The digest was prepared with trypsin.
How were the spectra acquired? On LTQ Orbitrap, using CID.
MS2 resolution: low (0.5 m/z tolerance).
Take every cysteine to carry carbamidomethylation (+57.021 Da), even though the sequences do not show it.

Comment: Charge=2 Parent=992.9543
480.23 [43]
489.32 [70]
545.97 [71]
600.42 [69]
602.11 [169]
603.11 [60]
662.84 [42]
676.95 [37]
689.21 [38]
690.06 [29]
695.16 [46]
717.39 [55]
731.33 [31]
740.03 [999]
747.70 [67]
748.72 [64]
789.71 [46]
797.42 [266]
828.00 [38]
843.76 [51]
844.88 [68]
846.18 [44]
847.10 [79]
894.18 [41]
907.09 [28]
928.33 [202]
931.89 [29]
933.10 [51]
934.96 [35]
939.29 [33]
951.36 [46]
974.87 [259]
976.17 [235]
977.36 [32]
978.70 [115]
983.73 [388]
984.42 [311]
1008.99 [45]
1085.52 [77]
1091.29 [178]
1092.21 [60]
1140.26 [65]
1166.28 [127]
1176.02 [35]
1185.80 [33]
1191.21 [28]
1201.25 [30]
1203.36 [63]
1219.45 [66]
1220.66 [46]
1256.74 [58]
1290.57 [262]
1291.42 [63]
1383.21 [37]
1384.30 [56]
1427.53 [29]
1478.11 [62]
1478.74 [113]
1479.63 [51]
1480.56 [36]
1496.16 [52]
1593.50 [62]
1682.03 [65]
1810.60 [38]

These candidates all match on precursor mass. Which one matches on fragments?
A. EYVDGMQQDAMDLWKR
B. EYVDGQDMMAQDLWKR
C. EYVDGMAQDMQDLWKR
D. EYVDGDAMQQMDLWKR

Answer: C

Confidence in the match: 99%
Interpreted peaks:
y3	489.32
y4	602.11
y4 13C	603.11
b6	695.16
y5	717.39
y12++	740.03
y13++	797.42
b8	894.18
y15++	928.33
y7	976.17
y7 13C	977.36
precursor-H2O++	983.73
y8	1091.29
y8 13C	1092.21
b10	1140.26
y9	1219.45
y10	1290.57
y10 13C	1291.42
b12	1383.21
y12	1478.74
y12 13C	1479.63
y13	1593.50
b15	1810.60